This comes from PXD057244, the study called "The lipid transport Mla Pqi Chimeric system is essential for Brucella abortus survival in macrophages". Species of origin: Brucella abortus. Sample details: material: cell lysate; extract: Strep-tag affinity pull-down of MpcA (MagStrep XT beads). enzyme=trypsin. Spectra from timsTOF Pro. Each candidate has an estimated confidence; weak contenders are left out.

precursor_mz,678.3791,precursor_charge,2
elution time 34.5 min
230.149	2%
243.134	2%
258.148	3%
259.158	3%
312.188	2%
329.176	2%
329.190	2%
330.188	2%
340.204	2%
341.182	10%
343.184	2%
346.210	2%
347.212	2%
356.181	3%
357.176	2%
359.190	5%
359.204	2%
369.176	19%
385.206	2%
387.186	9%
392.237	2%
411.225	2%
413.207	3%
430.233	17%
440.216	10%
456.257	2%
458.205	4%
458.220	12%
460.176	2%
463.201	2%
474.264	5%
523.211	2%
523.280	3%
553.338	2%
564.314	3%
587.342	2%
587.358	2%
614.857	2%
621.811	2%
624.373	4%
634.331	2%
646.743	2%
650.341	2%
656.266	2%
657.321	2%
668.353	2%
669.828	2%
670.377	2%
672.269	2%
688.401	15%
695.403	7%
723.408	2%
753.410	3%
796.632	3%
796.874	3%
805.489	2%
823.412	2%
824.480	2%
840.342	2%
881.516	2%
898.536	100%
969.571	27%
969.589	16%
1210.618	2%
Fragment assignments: 258.148 = y3-NH3 | 312.188 = internal PLT | 329.176 = y4-NH3 | 346.210 = y4 | 359.190 = a4 | 369.176 = b4-H2O | 387.186 = b4 | 392.237 = y8-H2O++ | 440.216 = b5-H2O | 458.220 = b5 | 474.264 = y5 | 587.358 = y6 | 624.373 = internal PLTLQA | 650.341 = b7-H2O | 668.353 = b7 | 670.377 = y7-H2O | 688.401 = y7 | 881.516 = y9-NH3 | 898.536 = y9 | 969.571 = y10
Proposed sequence: ESGLAPLTLQAAGK
Estimated probability: 90%
Mods: none
Cleavages seen: 6 of 13
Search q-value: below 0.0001
Taxon: Brucella abortus
Precursor neutral mass: 1354.744 Da
Residues whose order the peaks leave open: E1-L4, P6-L7, A11-K14